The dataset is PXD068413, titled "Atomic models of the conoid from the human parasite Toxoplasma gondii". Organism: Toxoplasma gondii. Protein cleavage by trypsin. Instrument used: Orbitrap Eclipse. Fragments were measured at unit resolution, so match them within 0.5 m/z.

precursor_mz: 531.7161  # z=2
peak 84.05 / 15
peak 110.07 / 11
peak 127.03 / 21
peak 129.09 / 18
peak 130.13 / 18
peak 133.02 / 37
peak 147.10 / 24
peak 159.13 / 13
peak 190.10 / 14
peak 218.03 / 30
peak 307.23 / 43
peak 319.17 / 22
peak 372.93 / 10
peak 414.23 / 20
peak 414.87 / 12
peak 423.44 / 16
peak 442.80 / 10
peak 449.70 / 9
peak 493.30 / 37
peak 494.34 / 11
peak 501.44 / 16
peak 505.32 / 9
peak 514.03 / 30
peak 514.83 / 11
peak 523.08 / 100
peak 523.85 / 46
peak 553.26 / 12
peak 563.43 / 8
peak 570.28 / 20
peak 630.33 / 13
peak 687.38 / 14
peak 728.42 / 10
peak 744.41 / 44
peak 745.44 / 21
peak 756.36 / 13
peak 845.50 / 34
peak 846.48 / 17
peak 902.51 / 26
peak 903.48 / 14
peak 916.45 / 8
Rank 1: C[+57.0215]GTGGHWC[+57.0215]K
How sure: very strong, 99%
Formula: C43H63N15O13S2
Backbone bonds with an ion: 8 of 8
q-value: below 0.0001
Order not fixed by the main ion series: none
Annotated peaks: {"523.08": "parent-H2O++", "744.41": "y6", "307.23": "y2", "493.30": "y3", "133.02": "a1", "845.50": "y7", "218.03": "b2", "902.51": "y8", "147.10": "y1", "319.17": "b3", "745.44": "y6 iso1", "570.28": "b6", "129.09": "y1-H2O", "846.48": "y7 iso1", "423.44": "y7++", "687.38": "y5", "190.10": "a2", "903.48": "y8 iso1", "159.13": "imm(W)", "630.33": "y4", "756.36": "b7", "494.34": "y3 iso1", "110.07": "imm(H)", "372.93": "y6++", "916.45": "b8"}